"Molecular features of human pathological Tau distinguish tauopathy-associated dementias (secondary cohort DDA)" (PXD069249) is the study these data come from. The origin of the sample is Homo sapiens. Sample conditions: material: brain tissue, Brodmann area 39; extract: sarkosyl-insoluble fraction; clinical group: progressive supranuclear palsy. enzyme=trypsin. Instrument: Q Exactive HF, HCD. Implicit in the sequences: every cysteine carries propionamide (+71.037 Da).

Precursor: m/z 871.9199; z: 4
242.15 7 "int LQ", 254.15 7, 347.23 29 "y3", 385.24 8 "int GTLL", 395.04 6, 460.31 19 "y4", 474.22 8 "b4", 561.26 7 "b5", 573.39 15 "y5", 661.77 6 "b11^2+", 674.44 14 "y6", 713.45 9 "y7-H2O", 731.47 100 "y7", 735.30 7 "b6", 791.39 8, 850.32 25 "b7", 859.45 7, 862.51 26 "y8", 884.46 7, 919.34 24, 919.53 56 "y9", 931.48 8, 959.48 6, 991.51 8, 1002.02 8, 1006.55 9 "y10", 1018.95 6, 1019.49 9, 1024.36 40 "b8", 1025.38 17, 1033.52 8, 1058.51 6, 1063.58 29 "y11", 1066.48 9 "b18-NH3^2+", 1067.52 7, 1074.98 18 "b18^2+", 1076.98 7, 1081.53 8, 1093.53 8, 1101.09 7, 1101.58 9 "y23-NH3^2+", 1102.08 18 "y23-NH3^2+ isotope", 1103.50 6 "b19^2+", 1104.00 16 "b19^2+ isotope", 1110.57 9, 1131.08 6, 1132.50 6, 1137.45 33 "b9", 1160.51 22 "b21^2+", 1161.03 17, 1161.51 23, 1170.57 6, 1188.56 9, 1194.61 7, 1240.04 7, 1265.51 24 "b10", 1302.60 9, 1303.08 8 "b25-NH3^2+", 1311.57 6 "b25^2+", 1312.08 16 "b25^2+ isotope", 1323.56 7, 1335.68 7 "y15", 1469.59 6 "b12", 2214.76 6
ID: KESESCDCLQGFQLTHSLGGGTGSGMGTLLISK selected as M+1
Estimated probability: 0.80
Competing matches: KESESCDCLQGFQ(deam)LTHSLGGGTGSGMGTLLISK [0.05]
The extra dalton could be deamidation or an isotope peak.